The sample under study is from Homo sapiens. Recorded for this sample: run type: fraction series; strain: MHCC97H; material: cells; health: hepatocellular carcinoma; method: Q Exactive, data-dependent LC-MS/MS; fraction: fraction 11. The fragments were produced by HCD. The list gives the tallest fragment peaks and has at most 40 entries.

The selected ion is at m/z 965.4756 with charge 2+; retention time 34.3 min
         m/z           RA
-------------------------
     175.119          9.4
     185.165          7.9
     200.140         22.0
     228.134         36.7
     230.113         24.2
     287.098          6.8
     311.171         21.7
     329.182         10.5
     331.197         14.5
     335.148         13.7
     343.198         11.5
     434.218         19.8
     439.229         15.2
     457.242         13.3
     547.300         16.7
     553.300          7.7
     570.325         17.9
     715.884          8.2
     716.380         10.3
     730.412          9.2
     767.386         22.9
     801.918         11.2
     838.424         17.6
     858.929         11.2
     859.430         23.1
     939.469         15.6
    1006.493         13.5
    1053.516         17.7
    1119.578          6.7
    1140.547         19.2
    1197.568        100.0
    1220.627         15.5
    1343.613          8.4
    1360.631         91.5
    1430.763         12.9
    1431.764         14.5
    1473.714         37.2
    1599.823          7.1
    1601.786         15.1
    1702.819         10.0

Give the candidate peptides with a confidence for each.
1. NLTQLYGSNTAGYIVC[Carbamidomethyl]R - high, 99%

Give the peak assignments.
[(175.119, "y1"), (335.148, "y2"), (434.218, "y3"), (547.300, "y4"), (767.386, "y6"), (838.424, "y7"), (939.469, "y8"), (1053.516, "y9"), (1140.547, "y10"), (1197.568, "y11"), (1360.631, "y12"), (1473.714, "y13"), (1601.786, "y14"), (1702.819, "y15"), (228.134, "b2"), (329.182, "b3"), (457.242, "b4"), (570.325, "b5"), (1343.613, "y12-NH3"), (311.171, "b3-H2O"), (439.229, "b4-H2O"), (553.300, "b5-NH3"), (859.430, "b8-H2O"), (200.140, "a2"), (230.113, "int. TQ"), (343.198, "int. LTQ")]

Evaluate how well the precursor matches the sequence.
The m/z calculates to 965.4780, so the error is -2.5 ppm.

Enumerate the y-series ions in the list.
y1, y2, y3, y4, y6, y7, y8, y9, y10, y11, y12, y13, y14 and y15.

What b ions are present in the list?
b2, b3, b4 and b5.

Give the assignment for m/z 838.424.
At m/z 838.424 the ion is y7, which denotes the last 7 residues (AGYIVCR), charge 1+.